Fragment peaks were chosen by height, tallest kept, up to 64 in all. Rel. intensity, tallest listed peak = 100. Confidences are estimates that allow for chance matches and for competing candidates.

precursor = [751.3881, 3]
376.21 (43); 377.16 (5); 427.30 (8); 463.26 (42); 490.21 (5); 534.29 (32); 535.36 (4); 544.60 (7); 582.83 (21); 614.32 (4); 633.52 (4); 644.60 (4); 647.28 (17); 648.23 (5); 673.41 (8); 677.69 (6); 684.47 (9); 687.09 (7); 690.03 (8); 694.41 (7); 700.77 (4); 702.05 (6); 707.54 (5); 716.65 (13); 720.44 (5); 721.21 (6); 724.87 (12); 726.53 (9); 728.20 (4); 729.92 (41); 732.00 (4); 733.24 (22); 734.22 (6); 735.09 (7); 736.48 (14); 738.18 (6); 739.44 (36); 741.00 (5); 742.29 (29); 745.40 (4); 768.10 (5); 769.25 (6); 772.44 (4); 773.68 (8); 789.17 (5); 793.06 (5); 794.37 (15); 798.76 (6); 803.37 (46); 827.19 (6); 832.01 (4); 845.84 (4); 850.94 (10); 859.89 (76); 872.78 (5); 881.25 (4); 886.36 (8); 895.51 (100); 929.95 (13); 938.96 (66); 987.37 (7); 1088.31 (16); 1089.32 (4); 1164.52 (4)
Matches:
1. [+229.1629]-YYMDGQTPC[+57.0215]LFIASK[+229.1629] (high)
Precursor mass error: +0.1 ppm | Intensity explained: 64% | Cleavages seen: 7 of 14 | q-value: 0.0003 | Measured neutral mass: 2251.142 Da | Residues whose order the peaks leave open: Y1-Q6, P8-L10
Peak labels:
  895.51 b13²⁺
  859.89 b12²⁺
  938.96 b14²⁺
  803.37 b11²⁺
  376.21 y1
  463.26 y2
  729.92 b10²⁺
  534.29 y3
  582.83 y8²⁺
  647.28 y4
  1088.31 b7
  794.37 y5
  929.95 b14-H2O²⁺
  850.94 b12-H2O²⁺
  886.36 b13-H2O²⁺
  987.37 b6
  377.16 y1 iso1
  648.23 y4 iso1
  633.52 y9²⁺
  535.36 y3 iso1
  1164.52 y8
  1089.32 b7 iso1

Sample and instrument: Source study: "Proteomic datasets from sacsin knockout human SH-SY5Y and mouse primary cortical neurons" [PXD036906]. Sample species: Mus musculus. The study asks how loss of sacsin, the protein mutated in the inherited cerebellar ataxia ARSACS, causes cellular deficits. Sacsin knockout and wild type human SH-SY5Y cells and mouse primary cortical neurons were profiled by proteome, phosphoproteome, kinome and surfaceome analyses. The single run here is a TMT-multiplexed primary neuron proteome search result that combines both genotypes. Proteolytic enzyme: trypsin. The spectra were recorded with CID fragmentation. Fragments were measured at unit resolution, so match them within 0.5 m/z.